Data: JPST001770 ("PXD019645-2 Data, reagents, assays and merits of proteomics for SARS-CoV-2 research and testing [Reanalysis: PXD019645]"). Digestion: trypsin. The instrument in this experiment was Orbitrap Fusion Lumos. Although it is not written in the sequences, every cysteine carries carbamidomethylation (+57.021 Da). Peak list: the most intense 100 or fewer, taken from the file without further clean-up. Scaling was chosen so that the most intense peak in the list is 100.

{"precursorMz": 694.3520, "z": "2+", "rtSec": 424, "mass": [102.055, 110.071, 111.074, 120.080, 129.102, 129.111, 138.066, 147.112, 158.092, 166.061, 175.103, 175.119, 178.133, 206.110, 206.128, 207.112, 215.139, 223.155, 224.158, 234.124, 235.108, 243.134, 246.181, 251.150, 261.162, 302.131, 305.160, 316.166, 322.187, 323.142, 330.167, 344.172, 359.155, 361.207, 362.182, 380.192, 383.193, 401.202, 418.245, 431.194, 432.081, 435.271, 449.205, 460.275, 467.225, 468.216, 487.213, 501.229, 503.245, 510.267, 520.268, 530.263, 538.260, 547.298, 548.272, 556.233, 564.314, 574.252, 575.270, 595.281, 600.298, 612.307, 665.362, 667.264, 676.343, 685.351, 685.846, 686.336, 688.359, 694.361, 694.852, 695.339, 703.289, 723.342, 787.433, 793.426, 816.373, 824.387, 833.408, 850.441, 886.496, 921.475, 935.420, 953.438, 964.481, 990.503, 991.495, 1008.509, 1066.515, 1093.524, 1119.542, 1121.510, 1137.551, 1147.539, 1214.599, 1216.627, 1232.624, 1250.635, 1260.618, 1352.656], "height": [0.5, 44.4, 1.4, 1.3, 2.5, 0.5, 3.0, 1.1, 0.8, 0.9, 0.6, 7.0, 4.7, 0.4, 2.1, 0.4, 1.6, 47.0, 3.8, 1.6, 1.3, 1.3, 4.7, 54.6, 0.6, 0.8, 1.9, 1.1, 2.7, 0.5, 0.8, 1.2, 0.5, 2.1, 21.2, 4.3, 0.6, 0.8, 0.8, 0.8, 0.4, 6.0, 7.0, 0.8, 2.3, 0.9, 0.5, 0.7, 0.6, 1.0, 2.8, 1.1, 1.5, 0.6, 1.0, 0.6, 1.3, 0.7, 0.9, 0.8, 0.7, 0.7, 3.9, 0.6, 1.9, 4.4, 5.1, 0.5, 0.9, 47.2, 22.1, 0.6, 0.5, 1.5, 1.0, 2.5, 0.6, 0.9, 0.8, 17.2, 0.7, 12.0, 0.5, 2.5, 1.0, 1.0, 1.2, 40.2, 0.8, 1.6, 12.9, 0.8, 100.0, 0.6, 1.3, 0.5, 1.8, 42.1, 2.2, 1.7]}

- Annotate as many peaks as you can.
  175.119 (y_1 +R); 322.187 (y_2 +F); 435.271 (y_3 +I); 564.314 (y_4 +E); 665.362 (y_5 +T); 793.426 (y_6 +Q); 850.441 (y_7 +G); 921.475 (y_8 +A); 1008.509 (y_9 +S); 1137.551 (y_10 +E); 1250.635 (y_11 +L); 251.150 (b_2 +HL); 380.192 (b_3 +E); 467.225 (b_4 +S); 538.260 (b_5 +A); 595.281 (b_6 +G); 723.342 (b_7 +Q); 824.387 (b_8 +T); 953.438 (b_9 +E); 1066.515 (b_10 +I); 158.092 (y_1-NH3); 305.160 (y_2-NH3); 418.245 (y_3-NH3); 833.408 (y_7-NH3); 990.503 (y_9-H2O); 1119.542 (y_10-H2O); 1232.624 (y_11-H2O); 362.182 (b_3-H2O); 935.420 (b_9-H2O); 468.216 (b_9-H2O++); 223.155 (a_2); 510.267 (a_5); 685.351 (prec-H2O++); 215.139 (int LE-CO); 243.134 (int LE); 330.167 (int LES); 359.155 (int QTE); 401.202 (int LESA); 102.055 (imm. E); 110.071 (imm. H); 120.080 (imm. F); 111.074 (imm. H iso1); 224.158 (a_2 iso1)

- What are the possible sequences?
  HLESAGQTEIFR (high)